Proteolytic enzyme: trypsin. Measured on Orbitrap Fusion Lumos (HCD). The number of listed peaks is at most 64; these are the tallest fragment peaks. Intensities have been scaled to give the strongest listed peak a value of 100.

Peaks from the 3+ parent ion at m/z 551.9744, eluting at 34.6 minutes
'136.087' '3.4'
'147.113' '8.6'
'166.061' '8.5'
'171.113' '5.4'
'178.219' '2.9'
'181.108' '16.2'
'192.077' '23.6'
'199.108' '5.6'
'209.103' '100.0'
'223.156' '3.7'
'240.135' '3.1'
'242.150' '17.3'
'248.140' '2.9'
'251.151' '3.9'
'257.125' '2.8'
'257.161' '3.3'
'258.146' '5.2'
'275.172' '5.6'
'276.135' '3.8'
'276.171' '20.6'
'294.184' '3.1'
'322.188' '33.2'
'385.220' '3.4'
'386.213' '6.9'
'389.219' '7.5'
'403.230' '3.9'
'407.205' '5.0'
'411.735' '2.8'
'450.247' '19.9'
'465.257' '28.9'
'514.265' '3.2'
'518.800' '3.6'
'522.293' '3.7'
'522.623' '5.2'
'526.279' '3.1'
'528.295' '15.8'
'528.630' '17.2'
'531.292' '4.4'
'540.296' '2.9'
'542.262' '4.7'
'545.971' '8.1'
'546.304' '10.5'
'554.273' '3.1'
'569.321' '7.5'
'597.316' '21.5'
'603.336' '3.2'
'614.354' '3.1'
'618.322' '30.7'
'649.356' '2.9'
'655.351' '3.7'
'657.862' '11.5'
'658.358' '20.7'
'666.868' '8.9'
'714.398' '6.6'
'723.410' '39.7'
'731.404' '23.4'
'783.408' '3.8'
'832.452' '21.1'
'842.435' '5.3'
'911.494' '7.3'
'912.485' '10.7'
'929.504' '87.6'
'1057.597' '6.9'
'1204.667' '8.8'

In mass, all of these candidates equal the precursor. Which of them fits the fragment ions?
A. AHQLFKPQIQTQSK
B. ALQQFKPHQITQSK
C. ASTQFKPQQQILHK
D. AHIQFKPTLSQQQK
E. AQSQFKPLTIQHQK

D fits best.

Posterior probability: 0.99
Ion assignments: 147.11 y1 | 275.17 y2 | 403.23 y3 | 531.29 y4 | 618.32 y5 | 731.40 y6 | 832.45 y7 | 929.50 y8 | 465.26 y8 2+ | 1057.60 y9 | 1204.67 y10 | 666.87 y11 2+ | 723.41 y12 2+ | 528.30 y13 3+ | 209.10 b2 | 322.19 b3 | 450.25 b4 | 597.32 b5 | 411.74 b7 2+ | 518.80 b9 2+ | 257.16 y2-H2O | 258.15 y2-NH3 | 385.22 y3-H2O | 514.27 y4-NH3 | 911.49 y8-H2O | 912.49 y8-NH3 | 657.86 y11-H2O 2+ | 658.36 y11-NH3 2+ | 714.40 y12-H2O 2+ | 181.11 a2 | 569.32 a5 | 545.97 prec-H2O 3+ | 546.30 prec-NH3 3+ | 171.11 internal-PT-CO | 199.11 internal-PT | 223.16 internal-HI-CO | 242.15 internal-IQ | 248.14 internal-QF-CO | 251.15 internal-HI | 257.13 internal-QQ | 276.14 internal-QF | 276.17 internal-FK | 389.22 internal-IQF | 526.28 internal-HIQF | 528.63 y13 3+ isotope